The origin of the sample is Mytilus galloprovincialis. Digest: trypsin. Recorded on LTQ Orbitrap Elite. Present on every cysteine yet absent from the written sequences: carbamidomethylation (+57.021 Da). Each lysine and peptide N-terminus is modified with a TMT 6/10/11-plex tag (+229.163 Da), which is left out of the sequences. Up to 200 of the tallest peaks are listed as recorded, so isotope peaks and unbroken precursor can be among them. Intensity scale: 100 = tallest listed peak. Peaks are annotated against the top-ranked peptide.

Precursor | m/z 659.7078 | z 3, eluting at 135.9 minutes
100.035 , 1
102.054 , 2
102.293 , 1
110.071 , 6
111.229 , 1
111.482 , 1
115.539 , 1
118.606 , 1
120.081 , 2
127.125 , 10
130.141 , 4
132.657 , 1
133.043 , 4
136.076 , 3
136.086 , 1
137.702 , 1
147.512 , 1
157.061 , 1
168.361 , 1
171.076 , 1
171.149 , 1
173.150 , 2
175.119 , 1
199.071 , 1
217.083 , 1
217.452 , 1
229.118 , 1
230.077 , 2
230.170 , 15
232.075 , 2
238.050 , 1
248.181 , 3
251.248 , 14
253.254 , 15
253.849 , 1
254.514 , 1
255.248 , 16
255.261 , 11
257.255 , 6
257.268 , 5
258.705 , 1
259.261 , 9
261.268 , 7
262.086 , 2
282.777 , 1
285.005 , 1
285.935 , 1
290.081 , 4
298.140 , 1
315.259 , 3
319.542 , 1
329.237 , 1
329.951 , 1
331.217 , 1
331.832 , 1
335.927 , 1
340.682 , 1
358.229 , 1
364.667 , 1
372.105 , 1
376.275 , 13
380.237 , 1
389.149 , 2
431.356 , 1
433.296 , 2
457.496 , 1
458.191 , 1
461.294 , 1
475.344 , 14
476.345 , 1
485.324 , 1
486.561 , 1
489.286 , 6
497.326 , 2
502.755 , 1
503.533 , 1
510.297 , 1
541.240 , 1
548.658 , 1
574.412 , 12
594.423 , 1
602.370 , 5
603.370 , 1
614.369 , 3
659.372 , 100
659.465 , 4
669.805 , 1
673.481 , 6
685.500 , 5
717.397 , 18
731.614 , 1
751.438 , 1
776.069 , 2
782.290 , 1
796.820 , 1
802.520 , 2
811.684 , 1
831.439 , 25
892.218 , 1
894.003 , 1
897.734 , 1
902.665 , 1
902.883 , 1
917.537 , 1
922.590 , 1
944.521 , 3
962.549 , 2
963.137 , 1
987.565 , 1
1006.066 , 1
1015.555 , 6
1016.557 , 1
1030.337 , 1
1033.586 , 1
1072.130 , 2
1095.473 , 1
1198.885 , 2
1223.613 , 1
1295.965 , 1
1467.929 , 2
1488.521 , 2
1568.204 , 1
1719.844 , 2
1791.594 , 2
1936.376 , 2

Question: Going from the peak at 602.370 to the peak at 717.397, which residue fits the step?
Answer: They sit 115.027 apart, and that matches aspartate (D) (residue mass 115.027).

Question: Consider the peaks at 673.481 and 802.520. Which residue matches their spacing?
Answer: That is a gap of 129.039, so it matches glutamate (E) (residue mass 129.043).

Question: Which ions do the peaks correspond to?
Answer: b6 (831.439) | b5 (717.397) | tag ion (230.170) | y2 (475.344) | y1 (376.275) | y3 (574.412) | tag reporter (127.125) | b8 (1015.555) | y4 (673.481) | b3 (489.286) | b4 (602.370) | tag reporter (130.141) | imm. C(cam) (133.043) | b7 (944.521) | y6 (962.549) | internal CEV (389.149) | y5 (802.520) | imm. E (102.054) | y7 (1033.586) | a3 (461.294) | a8 (987.565) | b1 (331.217) | b4 iso1 (603.370) | y2 iso1 (476.345) | b8 iso1 (1016.557)

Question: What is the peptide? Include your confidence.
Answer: TGTIDNLACEVVVK
Estimated confidence: 0.99

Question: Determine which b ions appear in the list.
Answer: b1, b3, b4, b5, b6, b7 and b8.

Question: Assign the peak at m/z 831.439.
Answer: The peak at m/z 831.439 is b6: the first 6 residues (TGTIDN), charge 1+.